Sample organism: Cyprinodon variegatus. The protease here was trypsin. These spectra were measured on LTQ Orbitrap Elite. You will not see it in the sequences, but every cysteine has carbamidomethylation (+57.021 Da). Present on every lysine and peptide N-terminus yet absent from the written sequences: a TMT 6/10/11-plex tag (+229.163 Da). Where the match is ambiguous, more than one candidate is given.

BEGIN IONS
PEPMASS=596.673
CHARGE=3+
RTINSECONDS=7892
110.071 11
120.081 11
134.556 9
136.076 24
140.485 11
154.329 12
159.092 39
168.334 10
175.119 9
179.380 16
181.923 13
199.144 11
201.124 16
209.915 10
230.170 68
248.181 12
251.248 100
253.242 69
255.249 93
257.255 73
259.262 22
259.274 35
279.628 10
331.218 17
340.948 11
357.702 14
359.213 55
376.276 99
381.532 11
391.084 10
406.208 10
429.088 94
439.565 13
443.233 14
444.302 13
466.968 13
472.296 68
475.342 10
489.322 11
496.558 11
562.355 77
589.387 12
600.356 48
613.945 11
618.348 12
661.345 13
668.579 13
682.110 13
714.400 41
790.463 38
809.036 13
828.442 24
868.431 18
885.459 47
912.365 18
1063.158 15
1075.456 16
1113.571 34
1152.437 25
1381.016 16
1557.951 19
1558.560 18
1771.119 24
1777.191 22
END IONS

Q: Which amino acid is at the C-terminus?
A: Lysine (K)

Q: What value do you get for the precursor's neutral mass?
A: The value is 1786.997 Da, the product of (m/z − 1.00728) and 3.

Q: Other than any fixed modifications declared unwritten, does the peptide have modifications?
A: Modifications to report: none.

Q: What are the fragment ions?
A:
376.276: y(1) +K
562.355: y(2) +W
790.463: y(4) +DL
359.213: b(1) +E
472.296: b(2) +L
600.356: b(3) +Q
714.400: b(4) +N
828.442: b(5) +N
885.459: b(6) +G
1113.571: b(8) +ID
868.431: b(6)-NH3
331.218: a(1)
444.302: a(2)
159.092: imm(W)
230.170: whole tag

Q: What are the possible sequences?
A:
1. ELQNNGIDLWK | near certain, 99%

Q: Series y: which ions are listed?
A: y1, y2 and y4.

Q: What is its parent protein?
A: Glutathione reductase (A0A3Q2DLQ3), residues 247 to 257.

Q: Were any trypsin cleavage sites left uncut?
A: The peptide contains none.